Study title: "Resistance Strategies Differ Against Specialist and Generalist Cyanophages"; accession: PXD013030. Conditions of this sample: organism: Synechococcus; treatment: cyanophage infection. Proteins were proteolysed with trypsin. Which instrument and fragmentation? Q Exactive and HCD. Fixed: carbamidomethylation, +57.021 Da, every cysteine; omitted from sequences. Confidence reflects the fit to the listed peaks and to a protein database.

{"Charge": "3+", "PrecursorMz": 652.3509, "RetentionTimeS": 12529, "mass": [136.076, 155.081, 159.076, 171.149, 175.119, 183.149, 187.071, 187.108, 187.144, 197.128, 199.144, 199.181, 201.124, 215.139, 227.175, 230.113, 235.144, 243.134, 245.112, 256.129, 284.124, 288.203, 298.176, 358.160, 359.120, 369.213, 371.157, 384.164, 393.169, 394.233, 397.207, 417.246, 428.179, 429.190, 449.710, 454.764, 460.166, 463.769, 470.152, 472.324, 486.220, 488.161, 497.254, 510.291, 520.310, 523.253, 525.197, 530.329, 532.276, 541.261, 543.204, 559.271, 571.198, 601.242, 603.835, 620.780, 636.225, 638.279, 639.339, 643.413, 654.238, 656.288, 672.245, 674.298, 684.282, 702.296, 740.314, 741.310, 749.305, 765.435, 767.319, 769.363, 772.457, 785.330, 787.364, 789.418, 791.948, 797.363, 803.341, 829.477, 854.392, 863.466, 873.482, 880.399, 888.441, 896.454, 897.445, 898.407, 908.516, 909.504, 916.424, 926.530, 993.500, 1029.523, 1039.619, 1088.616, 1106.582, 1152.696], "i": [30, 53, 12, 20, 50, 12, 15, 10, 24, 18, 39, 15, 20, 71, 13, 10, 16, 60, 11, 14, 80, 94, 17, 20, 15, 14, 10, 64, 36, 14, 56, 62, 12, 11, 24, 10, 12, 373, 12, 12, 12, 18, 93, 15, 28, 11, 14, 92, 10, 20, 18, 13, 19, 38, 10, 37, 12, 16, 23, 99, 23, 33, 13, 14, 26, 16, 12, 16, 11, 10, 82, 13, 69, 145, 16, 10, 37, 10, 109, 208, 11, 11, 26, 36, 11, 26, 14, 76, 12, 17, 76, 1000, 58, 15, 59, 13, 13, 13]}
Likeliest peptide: IEDAGDTTLLPGELIELR
Posterior probability: 99%
Could also be: none in contention
Modified residues: none | Formula: C85H143N21O31 | Mass error: +2.5 ppm | Cleavages seen: 15 of 17 | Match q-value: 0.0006 | Order not fixed by the main ion series: I1-E2, A4-G5
Marked peaks: 175.119 is y1, 288.203 is y2, 417.246 is y3, 530.329 is y4, 643.413 is y5, 772.457 is y6, 829.477 is y7, 926.530 is y8, 463.769 is y8^2, 1039.619 is y9, 520.310 is y9^2, 1152.696 is y10, 243.134 is b2, 358.160 is b3, 486.220 is b5, 601.242 is b6, 702.296 is b7, 803.341 is b8, 916.424 is b9, 908.516 is y8-H2O, 909.504 is y8-NH3, 454.764 is y8-H2O^2, 684.282 is b7-H2O, 785.330 is b8-H2O, 898.407 is b9-H2O, 215.139 is a2, 674.298 is a7, 155.081 is int PG, 159.076 is int DA-CO, 187.071 is int DA, 199.181 is int LL-CO, 227.175 is int LL, 284.124 is int PGE, 359.120 is int DAGD, 397.207 is int LPGE, 510.291 is int PGELI, 639.339 is int PGELIE